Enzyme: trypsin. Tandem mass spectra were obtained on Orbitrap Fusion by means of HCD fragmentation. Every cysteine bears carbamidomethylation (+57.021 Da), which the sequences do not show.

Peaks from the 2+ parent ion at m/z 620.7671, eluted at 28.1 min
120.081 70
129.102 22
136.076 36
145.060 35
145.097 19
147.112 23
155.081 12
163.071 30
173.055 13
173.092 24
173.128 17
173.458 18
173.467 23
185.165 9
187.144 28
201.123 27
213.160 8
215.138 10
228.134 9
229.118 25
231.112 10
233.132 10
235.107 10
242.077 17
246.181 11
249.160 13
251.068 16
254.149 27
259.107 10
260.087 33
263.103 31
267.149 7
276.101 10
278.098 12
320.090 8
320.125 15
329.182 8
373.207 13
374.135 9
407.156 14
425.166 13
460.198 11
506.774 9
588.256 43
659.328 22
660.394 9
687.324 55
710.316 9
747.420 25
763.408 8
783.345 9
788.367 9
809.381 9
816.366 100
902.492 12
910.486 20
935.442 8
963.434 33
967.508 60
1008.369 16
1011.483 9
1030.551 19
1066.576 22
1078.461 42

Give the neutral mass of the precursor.
It comes to 1239.520 Da, via (m/z − 1.00728) × 2.

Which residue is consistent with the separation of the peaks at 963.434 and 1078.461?
The peaks are 115.027 apart, matching aspartate (D) with residue mass 115.027.

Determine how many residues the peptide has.
Its length is 11 residues.

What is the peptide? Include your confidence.
RGDMQVEFDGS
Probability correct: 99%
Not ruled out: none

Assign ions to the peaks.
163.071	y2
278.098	y3
425.166	y4
460.198	b4
588.256	b5
687.324	b6
816.366	b7
963.434	b8
1078.461	b9
145.060	y2-H2O
260.087	y3-H2O
407.156	y4-H2O
659.328	a6
788.367	a7
935.442	a8
320.125	FDG internal
120.081	immonium F

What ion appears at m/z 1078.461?
m/z 1078.461 corresponds to b9, i.e. the first 9 residues (RGDMQVEFD), charge 1+.

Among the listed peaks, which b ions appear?
b4, b5, b6, b7, b8 and b9.

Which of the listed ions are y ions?
y2, y3 and y4.